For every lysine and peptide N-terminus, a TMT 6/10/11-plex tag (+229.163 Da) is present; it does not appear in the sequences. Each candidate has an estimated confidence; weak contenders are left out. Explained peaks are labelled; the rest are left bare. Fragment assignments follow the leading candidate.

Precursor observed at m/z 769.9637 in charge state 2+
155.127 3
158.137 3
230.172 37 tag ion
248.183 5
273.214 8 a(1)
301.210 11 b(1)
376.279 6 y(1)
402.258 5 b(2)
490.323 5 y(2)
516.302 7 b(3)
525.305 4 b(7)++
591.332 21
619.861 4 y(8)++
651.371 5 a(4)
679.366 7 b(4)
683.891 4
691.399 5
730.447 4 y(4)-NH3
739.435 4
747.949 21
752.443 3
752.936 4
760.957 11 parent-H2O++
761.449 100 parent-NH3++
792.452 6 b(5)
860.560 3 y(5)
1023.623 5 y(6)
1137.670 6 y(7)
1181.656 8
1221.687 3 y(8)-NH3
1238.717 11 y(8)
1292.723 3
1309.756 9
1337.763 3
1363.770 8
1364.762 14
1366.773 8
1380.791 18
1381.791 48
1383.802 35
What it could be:
1. ATNYITRNK - 99%
Modified residues: only the fixed ones; Formula: C62[13C]8H117N17[15N]2O19; Theoretical neutral mass: 1537.8982 Da; Error: +9.5 ppm; Observed mass: 1537.913 Da; Peptide ends: one end was not made by the enzyme

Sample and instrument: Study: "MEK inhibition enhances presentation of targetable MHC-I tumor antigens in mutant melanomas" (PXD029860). The origin of the sample is Homo sapiens. MHC-I peptide immunoprecipitation from melanoma cell lines treated with MEK inhibitors (binimetinib or trametinib), multiplexed quantitative LC-MS/MS on Orbitrap Q Exactive HF-X or Orbitrap Exploris 480. Conditions of this sample: strain: SK-MEL-28; material: melanoma cells. enzyme=trypsin. Which instrument and fragmentation? Orbitrap Exploris 480 and HCD.